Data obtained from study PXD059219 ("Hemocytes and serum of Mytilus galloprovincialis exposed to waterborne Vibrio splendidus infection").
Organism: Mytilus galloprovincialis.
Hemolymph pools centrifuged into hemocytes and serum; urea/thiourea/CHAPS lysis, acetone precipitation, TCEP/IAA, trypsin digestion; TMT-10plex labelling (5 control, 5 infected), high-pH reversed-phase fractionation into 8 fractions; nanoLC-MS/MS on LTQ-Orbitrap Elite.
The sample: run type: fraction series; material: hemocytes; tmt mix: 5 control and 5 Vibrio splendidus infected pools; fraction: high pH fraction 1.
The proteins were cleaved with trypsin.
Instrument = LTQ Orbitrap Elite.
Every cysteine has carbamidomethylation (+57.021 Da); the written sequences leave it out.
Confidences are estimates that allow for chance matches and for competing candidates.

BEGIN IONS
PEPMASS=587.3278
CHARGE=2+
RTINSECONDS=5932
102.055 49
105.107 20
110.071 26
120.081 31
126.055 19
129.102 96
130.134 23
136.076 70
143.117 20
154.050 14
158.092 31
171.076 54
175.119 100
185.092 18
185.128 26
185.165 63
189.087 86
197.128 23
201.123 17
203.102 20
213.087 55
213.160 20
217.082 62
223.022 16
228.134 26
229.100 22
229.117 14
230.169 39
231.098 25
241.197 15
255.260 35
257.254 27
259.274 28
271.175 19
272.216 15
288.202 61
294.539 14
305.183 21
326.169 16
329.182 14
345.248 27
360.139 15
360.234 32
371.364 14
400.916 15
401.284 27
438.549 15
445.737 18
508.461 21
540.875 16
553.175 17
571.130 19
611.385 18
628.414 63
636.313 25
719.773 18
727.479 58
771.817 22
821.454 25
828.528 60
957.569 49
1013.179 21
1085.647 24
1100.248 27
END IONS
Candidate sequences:
* SEETVQVLLR (0.99)
Modified residues: none; Theoretical neutral mass: 1172.6401 Da; Mass error: +0.8 ppm; Share of listed intensity explained: 36%; Bonds covered: 7 of 9; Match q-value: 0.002; Species: Mytilus galloprovincialis; Measured neutral mass: 1172.641 Da; Stretches of unproven order: S1-E2, Q6-V7
Peaks accounted for: 175.119 = y1, 189.087 = a2, 628.414 = y5, 217.082 = b2, 288.202 = y2, 828.528 = y7, 727.479 = y6, 102.055 = immonium E, 957.569 = y8, 158.092 = y1-NH3, 401.284 = y3, 271.175 = y2-NH3, 611.385 = y5-NH3, 360.139 = EET internal, 329.182 = TVQ internal